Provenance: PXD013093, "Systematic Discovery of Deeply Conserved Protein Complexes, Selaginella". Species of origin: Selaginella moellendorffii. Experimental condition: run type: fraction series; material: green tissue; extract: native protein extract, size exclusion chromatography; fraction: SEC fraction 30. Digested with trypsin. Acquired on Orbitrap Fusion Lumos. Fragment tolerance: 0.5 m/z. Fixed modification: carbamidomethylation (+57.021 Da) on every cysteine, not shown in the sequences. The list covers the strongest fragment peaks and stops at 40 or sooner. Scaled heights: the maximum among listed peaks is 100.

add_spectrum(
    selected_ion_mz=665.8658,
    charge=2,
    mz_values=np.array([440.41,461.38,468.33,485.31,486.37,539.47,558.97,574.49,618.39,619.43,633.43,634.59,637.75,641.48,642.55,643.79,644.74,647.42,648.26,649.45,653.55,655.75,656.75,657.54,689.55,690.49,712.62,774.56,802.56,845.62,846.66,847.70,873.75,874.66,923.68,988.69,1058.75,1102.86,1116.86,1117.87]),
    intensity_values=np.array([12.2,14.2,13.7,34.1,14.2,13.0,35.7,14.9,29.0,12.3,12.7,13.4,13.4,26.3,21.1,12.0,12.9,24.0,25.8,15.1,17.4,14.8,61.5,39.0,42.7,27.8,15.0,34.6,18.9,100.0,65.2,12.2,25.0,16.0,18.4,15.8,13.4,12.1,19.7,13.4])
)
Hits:
- EVASAVTVIANEK [90%]
Precursor error: +2.3 ppm
Explained intensity: 23%
Bond coverage: 5 of 12
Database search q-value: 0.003
Neutral mass: 1329.717 Da
Order not fixed by the main ion series: E1-V2, A3-A5, T7-V8, A10-K13
Labelled peaks: 656.75 -> p-H2O(2+), 774.56 -> y7, 873.75 -> y8, 923.68 -> b10-H2O, 874.66 -> y8+i, 574.49 -> y5, 461.38 -> y4, 539.47 -> b6-H2O, 440.41 -> b5-H2O, 1102.86 -> y11